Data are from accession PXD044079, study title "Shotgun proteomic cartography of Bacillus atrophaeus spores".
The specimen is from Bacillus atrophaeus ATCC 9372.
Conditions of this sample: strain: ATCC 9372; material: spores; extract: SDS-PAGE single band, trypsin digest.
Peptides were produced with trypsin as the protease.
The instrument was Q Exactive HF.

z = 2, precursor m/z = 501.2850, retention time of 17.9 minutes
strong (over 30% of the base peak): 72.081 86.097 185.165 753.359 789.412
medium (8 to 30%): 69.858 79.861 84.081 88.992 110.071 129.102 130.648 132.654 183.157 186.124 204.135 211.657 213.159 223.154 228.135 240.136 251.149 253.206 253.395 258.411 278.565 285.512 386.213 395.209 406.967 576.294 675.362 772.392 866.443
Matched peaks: imm. V at 72.08, imm. K-NH3 at 84.08, imm. L/I at 86.10, y(1)-H2O+ at 129.10, a(2)+ at 185.17, y(2)-H2O+ at 186.12, y(2)+ at 204.14, b(2)+ at 213.16, internal IN at 228.14, y(7)++ at 395.21, y(5)+ at 576.29, y(6)+ at 675.36, y(7)-NH3+ at 772.39, y(7)+ at 789.41
Candidate: VINVEKDGK [0.99]
PTMs: none | Formula: C43H76N12O15 | Error: +0.1 ppm | Explained intensity: 63% | Organism: Bacillus atrophaeus | Observed mass: 1000.555 Da | Residues whose order the peaks leave open: V1-I2, E5-D7, G8-K9